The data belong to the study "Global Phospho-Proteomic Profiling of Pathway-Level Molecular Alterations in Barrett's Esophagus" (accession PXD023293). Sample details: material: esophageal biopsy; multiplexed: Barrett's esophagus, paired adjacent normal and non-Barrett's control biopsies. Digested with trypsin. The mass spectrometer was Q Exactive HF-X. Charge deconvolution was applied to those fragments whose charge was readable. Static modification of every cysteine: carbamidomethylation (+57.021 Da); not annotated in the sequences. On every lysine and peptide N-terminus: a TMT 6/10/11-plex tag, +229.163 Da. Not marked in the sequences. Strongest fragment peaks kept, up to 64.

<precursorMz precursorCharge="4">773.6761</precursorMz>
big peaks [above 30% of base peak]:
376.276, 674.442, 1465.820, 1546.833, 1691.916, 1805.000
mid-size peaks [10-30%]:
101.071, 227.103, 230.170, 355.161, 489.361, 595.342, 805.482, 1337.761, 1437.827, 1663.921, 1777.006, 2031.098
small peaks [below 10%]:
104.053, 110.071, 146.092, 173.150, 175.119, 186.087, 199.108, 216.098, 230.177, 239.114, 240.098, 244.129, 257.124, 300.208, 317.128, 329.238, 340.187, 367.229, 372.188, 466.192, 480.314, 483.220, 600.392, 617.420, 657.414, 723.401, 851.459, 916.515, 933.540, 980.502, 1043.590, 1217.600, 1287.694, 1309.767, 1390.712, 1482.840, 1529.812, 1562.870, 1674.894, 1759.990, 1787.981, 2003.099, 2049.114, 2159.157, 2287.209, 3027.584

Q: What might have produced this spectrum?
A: HLDQQEKQPELPEQQMGQLK
Posterior probability: 99%

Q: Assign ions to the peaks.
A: 101.071 -> imm Q, 104.053 -> imm M, 110.071 -> imm H, 186.087 -> GQ internal, 199.108 -> PE-CO internal, 227.103 -> PE internal, 230.170 -> tag ion, 257.124 -> QQ internal, 317.128 -> QMG internal, 340.187 -> PEL internal, 355.161 -> QPE internal, 367.229 -> b1, 376.276 -> y1, 480.314 -> b2, 483.220 -> PEQQ internal, 489.361 -> y2, 595.342 -> b3, 600.392 -> y3-NH3, 617.420 -> y3, 657.414 -> y4-NH3, 674.442 -> y4, 723.401 -> b4, 805.482 -> y5, 851.459 -> b5, 916.515 -> y6-NH3, 933.540 -> y6, 980.502 -> b6, 1287.694 -> y9, 1309.767 -> a7, 1337.761 -> b7, 1437.827 -> a8, 1465.820 -> b8, 1529.812 -> y11, 1562.870 -> b9, 1663.921 -> a10, 1674.894 -> b10-NH3, 1691.916 -> b10, 1777.006 -> a11, 1787.981 -> b11-NH3, 1805.000 -> b11, 2003.099 -> a13, 2031.098 -> b13, 2159.157 -> b14, 2287.209 -> b15